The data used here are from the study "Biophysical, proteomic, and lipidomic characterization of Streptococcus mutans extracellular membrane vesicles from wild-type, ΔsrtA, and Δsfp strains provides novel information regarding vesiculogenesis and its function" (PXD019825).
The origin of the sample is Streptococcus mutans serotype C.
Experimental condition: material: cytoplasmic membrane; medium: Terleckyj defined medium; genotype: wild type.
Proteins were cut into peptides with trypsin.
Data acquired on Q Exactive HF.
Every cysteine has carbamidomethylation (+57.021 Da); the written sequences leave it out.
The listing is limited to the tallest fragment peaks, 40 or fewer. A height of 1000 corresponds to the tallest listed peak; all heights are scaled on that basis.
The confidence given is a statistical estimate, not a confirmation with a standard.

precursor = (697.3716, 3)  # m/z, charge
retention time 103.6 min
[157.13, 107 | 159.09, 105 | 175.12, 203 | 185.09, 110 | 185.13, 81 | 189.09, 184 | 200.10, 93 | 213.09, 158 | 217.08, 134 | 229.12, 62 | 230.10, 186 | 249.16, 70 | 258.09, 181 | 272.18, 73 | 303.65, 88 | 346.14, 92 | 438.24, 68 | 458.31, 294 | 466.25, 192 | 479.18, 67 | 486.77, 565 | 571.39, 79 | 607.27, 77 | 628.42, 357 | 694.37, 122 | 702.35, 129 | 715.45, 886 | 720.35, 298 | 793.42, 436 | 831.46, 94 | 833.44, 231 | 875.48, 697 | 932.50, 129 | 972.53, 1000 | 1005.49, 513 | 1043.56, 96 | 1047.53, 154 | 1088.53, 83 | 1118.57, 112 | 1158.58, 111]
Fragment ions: {"175.12": "y1 +R", "458.31": "y4 +GLI", "571.39": "y5 +I", "628.42": "y6 +G", "715.45": "y7 +S", "875.48": "y8 +C", "438.24": "y8(2+)", "972.53": "y9 +P", "486.77": "y9(2+)", "1043.56": "y10 +A", "1158.58": "y11 +D", "217.08": "b2 +DT", "479.18": "b4 +FD", "607.27": "b5 +K", "720.35": "b6 +I", "833.44": "b7 +L", "932.50": "b8 +V", "1047.53": "b9 +D", "1118.57": "b10 +A", "346.14": "b3-H2O", "702.35": "b6-H2O", "189.09": "a2", "230.10": "int(PC-CO)", "258.09": "int(PC)"}
Candidate peptides: {"DTFDKILVDAPCSGIGLIR": 0.99}
PTMs: only the fixed ones; Formula: C92H152N24O29S; Error: +2.5 ppm; Share of listed intensity explained: 73%; Neutral mass: 2089.093 Da; Order not shown by the fragments: D1-T2, F3-D4, G16-I18